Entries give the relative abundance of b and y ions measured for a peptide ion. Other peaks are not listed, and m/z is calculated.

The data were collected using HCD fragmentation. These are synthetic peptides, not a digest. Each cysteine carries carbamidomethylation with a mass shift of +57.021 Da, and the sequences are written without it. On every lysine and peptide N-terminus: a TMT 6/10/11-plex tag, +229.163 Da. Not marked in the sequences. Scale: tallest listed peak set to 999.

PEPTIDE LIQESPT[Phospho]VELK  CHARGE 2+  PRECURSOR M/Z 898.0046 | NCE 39
<pre>
343.254; 999 b1
376.276; 699 y1
456.338; 619 b2
489.360; 410 y2
584.397; 390 b3
618.402; 250 y3
713.440; 460 b4
717.471; 170 y4
800.472; 420 b5
</pre>

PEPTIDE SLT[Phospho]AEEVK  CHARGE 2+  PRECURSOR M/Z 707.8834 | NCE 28
<pre>
317.202; 180 b1
376.276; 440 y1
430.286; 290 b2
475.344; 320 y2
604.387; 250 y3
611.300; 150 b3
682.337; 60 b4
733.429; 220 y4
804.466; 999 y5
811.380; 120 b5
940.423; 110 b6
985.480; 30 y6
1039.491; 90 b7
</pre>

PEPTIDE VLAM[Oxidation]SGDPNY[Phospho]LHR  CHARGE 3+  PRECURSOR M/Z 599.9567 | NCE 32
<pre>
175.119; 100 y1
312.178; 60 y2
329.239; 50 b1
391.671; 20 y5++
425.262; 70 y3
440.197; 999 y6++
442.323; 120 b2
497.711; 50 y7++
513.360; 360 b3
526.221; 20 y8++
569.737; 30 y9++
660.395; 140 b4
668.292; 90 y4
747.427; 20 b5
782.335; 110 y5
804.449; 30 b6
879.387; 380 y6
919.476; 210 b7
994.414; 30 y7
1051.436; 30 y8
1138.468; 30 y9
</pre>

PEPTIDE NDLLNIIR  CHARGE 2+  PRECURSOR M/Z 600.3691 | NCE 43
<pre>
175.119; 929 y1
288.203; 130 y2
344.213; 170 b1
401.287; 80 y3
459.240; 949 b2
515.330; 80 y4
572.324; 809 b3
628.414; 100 y5
685.408; 529 b4
741.498; 519 y6
799.451; 999 b5
856.525; 90 y7
912.535; 150 b6
</pre>

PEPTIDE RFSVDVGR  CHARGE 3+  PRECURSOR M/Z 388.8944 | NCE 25
<pre>
175.119; 130 y1
193.639; 100 b1++
223.622; 20 y4++
232.140; 100 y2
267.173; 30 b2++
273.156; 10 y5++
310.690; 60 b3++
331.209; 539 y3
360.224; 30 b4++
417.737; 999 b5++
446.236; 430 y4
467.271; 110 b6++
495.782; 220 b7++
545.304; 90 y5
632.336; 60 y6
779.405; 40 y7
</pre>

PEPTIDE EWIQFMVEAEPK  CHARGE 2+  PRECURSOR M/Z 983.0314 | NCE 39
<pre>
359.213; 440 b1
376.276; 130 y1
473.328; 999 y2
545.292; 460 b2
602.371; 90 y3
658.376; 280 b3
673.408; 130 y4
786.435; 340 b4
802.451; 100 y5
901.519; 60 y6
933.503; 260 b5
1032.560; 50 y7
1064.544; 150 b6
1163.612; 80 b7
1179.628; 50 y8
1292.655; 90 b8
1307.687; 30 y9
1363.692; 30 b9
1420.771; 30 y10
1492.734; 50 b10
</pre>

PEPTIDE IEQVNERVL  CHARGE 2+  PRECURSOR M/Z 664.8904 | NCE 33
<pre>
132.102; 15 y1
231.170; 88 y2
343.254; 309 b1
387.271; 309 y3
472.297; 250 b2
516.314; 44 y4
549.809; 999 b7++
599.343; 279 b8++
600.355; 250 b3
630.357; 73 y5
699.424; 294 b4
729.425; 73 y6
813.467; 176 b5
857.484; 176 y7
942.509; 176 b6
986.527; 294 y8
</pre>

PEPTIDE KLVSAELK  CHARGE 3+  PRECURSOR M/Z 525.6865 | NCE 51
<pre>
294.218; 999 b1++
350.760; 569 b2++
376.276; 929 y1
400.294; 569 b3++
443.810; 579 b4++
479.328; 150 b5++
489.360; 470 y2
543.850; 190 b6++
587.428; 699 b1
600.392; 90 b7++
618.402; 140 y3
689.440; 130 y4
700.512; 250 b2
776.472; 230 y5
799.581; 180 b3
875.540; 50 y6
886.613; 170 b4
957.650; 60 b5
988.624; 60 y7
1086.692; 30 b6
</pre>

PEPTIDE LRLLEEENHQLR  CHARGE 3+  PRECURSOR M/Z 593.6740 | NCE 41
<pre>
175.119; 999 y1
250.181; 382 b2++
277.164; 160 y4++
288.203; 247 y2
306.723; 62 b3++
334.185; 62 y5++
343.254; 148 b1
363.265; 62 b4++
416.262; 333 y3
427.787; 222 b5++
463.228; 12 y7++
492.308; 197 b6++
499.355; 37 b2
553.320; 345 y4
556.829; 407 b7++
612.439; 12 b3
613.851; 925 b8++
667.363; 382 y5
682.380; 308 b9++
718.884; 12 y11++
725.523; 25 b4
746.409; 111 b10++
796.406; 308 y6
802.952; 160 b11++
854.566; 86 b5
925.449; 321 y7
983.609; 99 b6
1054.491; 271 y8
1112.651; 160 b7
1167.575; 160 y9
1226.694; 432 b8
1280.659; 123 y10
1363.753; 25 b9
</pre>

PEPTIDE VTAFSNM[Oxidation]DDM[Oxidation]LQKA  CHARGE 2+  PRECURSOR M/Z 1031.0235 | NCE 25
<pre>
329.239; 642 b1
430.286; 321 b2
447.313; 392 y2
501.323; 535 b3
575.371; 250 y3
648.392; 606 b4
688.456; 107 y4
735.424; 178 b5
780.865; 71 y11++
835.491; 428 y5
849.467; 143 b6
866.908; 143 y13++
950.518; 464 y6
986.500; 999 b13++
996.502; 71 b7
1065.545; 107 y7
1111.529; 321 b8
1212.580; 71 y8
1226.556; 357 b9
1326.623; 71 y9
1413.655; 143 y10
1486.676; 71 b11
1560.724; 107 y11
1614.734; 71 b12
1732.808; 36 y13
</pre>

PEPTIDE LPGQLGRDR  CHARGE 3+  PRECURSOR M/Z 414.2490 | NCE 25
<pre>
175.119; 719 y1
252.138; 40 y4++
290.146; 60 y2
308.680; 80 y5++
343.254; 589 b1
372.709; 20 y6++
449.746; 629 y8++
476.301; 60 b7++
497.328; 350 b3
503.268; 70 y4
533.814; 999 b8++
616.353; 40 y5
625.387; 410 b4
738.471; 30 b5
898.485; 20 y8
</pre>